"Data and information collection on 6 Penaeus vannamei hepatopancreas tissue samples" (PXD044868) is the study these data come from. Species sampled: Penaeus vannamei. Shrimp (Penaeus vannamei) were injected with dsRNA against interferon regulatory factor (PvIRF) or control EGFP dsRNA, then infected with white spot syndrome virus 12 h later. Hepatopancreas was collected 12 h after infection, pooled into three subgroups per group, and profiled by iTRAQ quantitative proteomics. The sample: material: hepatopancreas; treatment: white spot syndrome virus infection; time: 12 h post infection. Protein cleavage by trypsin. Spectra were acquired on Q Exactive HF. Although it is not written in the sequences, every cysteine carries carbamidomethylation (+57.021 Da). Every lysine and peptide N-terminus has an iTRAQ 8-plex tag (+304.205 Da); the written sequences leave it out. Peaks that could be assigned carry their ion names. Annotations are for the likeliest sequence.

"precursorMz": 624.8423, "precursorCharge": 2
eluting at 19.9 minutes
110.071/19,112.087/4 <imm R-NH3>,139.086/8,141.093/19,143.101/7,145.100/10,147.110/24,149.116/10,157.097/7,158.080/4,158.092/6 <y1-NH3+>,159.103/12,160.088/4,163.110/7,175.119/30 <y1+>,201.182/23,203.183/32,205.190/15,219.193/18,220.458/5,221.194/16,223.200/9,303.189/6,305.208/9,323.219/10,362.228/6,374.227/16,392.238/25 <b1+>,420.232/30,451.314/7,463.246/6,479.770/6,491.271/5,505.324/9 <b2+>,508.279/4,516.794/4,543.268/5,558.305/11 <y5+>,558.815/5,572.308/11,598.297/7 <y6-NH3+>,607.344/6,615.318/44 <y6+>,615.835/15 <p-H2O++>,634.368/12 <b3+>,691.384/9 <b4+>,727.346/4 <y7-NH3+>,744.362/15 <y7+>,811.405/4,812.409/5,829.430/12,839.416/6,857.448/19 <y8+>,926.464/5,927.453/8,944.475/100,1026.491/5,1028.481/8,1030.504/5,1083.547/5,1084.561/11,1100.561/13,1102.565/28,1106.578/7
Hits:
- SIEGPSQAR - firm
Chemical formula: C45[13C]7H89N16[15N]O18 | Precursor error: -6.1 ppm | Bond coverage: 5 of 8 | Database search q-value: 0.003 | Species: Penaeus vannamei | Specificity: one end was not made by the enzyme | Residues the ladder does not order: P5-A8